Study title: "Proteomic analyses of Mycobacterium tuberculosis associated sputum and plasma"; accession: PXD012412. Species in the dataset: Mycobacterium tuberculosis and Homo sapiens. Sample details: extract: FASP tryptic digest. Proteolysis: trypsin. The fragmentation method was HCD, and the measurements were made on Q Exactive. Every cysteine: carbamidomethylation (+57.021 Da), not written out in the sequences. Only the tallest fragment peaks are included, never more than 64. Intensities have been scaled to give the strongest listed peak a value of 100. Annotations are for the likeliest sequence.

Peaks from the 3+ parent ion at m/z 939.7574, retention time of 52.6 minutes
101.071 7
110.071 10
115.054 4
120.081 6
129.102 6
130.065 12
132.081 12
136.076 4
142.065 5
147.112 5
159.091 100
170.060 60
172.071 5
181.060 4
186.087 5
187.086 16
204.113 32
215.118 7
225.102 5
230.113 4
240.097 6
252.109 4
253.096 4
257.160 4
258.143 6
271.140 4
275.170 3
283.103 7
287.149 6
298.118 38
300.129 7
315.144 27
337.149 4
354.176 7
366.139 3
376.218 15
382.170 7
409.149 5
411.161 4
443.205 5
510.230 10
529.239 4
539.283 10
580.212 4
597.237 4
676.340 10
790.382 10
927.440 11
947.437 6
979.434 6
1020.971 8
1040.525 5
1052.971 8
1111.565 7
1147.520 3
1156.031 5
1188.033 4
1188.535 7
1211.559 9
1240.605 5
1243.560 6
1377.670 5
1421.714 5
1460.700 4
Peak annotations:
147.112: y1
275.170: y2
376.218: y3
539.283: y4
676.340: y5
790.382: y6
927.440: y7
1040.525: y8
1111.565: y9
1240.605: y10
1377.670: y11
979.434: y16 2+
1052.971: y17 2+
1188.033: y20 2+
315.144: b2
443.205: b3
947.437: b8
129.102: y1-H2O
257.160: y2-H2O
258.143: y2-NH3
1460.700: y12-CH4SO
1020.971: y17-CH4SO 2+
1156.031: y20-CH4SO 2+
1243.560: y21-NH3 2+
298.118: b2-NH3
597.237: b5-NH3
287.149: a2
172.071: int. GN
186.087: int. QG
230.113: int. TQ
252.109: int. HN
271.140: int. GNV
300.129: int. QGN
101.071: immonium Q
110.071: immonium H
120.081: immonium F
136.076: immonium Y
159.091: immonium W
1188.535: y20 2+ M+1
Peptide: WQQGNVFSCSVM[Oxidation]HEALHNHYTQK
Reliability: 0.99
Also possible: none
Molecular formula: C122H177N37O37S2; Calculated mass: 2816.2548 Da; Precursor error: -1.6 ppm; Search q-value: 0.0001; Precursor neutral mass: 2816.250 Da